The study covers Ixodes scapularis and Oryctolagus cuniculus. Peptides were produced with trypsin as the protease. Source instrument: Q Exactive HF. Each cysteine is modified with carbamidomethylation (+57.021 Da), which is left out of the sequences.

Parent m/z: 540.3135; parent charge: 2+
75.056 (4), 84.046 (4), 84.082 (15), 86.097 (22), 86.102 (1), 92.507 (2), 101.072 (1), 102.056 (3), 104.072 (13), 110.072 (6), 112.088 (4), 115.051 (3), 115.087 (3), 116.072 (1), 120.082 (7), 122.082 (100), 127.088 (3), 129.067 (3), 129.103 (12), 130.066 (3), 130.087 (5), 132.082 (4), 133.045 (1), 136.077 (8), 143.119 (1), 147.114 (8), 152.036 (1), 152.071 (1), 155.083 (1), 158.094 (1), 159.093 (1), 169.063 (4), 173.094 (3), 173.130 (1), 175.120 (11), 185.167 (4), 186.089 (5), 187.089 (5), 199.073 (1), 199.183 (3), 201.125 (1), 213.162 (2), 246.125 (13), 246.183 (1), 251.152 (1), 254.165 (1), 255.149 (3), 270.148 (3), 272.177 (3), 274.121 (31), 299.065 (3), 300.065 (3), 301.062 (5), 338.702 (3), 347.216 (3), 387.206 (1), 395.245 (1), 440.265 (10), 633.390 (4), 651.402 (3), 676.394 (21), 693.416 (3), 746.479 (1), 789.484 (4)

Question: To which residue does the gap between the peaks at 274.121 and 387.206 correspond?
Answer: The difference is 113.085, which corresponds to leucine or isoleucine (L/I), residue mass 113.084.

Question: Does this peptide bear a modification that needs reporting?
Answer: No, none to report.

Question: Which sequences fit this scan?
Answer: SWLPRPAPR (prob. 99%)

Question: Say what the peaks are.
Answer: y1 at 175.120 | y2 at 272.177 | y4 at 440.265 | y6 at 693.416 | y6²⁺ at 347.216 | b2 at 274.121 | b3 at 387.206 | y1-NH3 at 158.094 | y2-H2O at 254.165 | y2-NH3 at 255.149 | y6-NH3 at 676.394 | y6-NH3²⁺ at 338.702 | y7-NH3 at 789.484 | y7-NH3²⁺ at 395.245 | a2 at 246.125 | imm. L/I at 86.097 | imm. R-NH3 at 112.088 | imm. W at 159.093